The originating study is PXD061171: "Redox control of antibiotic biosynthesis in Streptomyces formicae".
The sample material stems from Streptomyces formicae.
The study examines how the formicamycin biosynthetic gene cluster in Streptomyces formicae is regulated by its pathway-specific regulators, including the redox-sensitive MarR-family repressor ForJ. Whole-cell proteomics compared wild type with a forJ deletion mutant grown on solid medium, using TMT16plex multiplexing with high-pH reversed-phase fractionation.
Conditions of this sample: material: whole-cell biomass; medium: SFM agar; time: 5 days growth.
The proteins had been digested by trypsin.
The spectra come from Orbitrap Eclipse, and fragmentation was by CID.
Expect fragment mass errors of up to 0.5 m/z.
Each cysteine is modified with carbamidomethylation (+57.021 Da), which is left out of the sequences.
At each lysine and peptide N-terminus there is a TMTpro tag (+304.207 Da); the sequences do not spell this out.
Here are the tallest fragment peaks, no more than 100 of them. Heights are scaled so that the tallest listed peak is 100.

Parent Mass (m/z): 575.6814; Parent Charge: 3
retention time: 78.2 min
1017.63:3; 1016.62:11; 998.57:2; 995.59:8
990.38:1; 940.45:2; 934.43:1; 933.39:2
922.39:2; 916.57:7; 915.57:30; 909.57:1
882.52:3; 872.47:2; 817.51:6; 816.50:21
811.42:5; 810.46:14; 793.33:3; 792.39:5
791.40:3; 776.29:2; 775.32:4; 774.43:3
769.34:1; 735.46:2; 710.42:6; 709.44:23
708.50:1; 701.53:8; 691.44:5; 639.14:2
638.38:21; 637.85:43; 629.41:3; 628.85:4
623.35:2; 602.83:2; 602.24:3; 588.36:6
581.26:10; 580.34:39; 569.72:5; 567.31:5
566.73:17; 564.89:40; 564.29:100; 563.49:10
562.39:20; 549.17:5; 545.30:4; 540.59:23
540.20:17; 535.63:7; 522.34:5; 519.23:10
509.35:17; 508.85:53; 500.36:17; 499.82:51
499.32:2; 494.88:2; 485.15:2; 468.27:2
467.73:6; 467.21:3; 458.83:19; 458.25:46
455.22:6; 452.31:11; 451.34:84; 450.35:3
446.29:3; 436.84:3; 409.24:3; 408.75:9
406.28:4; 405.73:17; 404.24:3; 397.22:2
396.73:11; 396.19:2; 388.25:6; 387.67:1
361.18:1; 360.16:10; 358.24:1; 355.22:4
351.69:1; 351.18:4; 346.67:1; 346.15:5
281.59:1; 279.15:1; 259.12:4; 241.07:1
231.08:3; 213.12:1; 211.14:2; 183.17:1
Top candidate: VIALDVTEEK, almost certain, 99%
Monoisotopic mass: 1724.0217 Da
Explained intensity: 64%
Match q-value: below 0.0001
Precursor neutral mass: 1724.022 Da
Order taken from the database: I2-A3
Peak labels:
y3²⁺: 355.22
b1: 404.24
y4²⁺: 405.73
b5²⁺: 408.75
y1: 451.34
y1 13C: 452.31
y5²⁺: 455.22
b6²⁺: 458.25
b2-H2O: 499.32
b7-H2O²⁺: 499.82
b7²⁺: 508.85
y2-H2O: 562.39
b8-H2O²⁺: 564.29
y2: 580.34
y2 13C: 581.26
b3: 588.36
b9²⁺: 637.85
y3-H2O: 691.44
b4: 701.53
y3: 709.44
y3 13C: 710.42
y4-H2O: 792.39
y4-H2O 13C: 793.33
y4: 810.46
y4 13C: 811.42
b5: 816.50
b5 13C: 817.51
b6: 915.57
b6 13C: 916.57
b7: 1016.62
b7 13C: 1017.63